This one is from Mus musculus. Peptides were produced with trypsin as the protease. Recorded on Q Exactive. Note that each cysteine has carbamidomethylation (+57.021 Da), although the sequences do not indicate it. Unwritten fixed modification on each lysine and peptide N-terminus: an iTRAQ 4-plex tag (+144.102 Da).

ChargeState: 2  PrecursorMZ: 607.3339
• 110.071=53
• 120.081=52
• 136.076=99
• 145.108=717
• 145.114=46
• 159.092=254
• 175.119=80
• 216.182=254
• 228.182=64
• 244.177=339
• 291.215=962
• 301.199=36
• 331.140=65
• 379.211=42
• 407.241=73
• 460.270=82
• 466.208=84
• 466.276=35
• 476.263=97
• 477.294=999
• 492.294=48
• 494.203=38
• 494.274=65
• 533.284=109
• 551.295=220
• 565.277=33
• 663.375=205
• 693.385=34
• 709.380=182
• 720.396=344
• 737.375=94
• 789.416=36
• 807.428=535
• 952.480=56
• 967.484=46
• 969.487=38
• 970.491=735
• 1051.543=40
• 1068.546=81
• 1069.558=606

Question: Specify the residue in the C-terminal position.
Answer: K = lysine.

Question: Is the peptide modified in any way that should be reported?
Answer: No modification to report.

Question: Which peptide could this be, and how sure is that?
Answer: VYSGWWK
Assignment confidence: confident

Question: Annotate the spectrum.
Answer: 291.215 = y1; 477.294 = y2; 663.375 = y3; 720.396 = y4; 807.428 = y5; 970.491 = y6; 244.177 = b1; 407.241 = b2; 494.274 = b3; 551.295 = b4; 737.375 = b5; 460.270 = y2-NH3; 789.416 = y5-H2O; 952.480 = y6-H2O; 476.263 = b3-H2O; 533.284 = b4-H2O; 216.182 = a1; 466.276 = a3; 709.380 = a5; 331.140 = int. SGW; 494.203 = int. YSGW; 136.076 = immonium Y; 159.092 = immonium W; 145.108 = whole tag

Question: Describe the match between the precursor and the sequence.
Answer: The theoretical value, m/z 607.3340, yields a relative error of -0.2 ppm.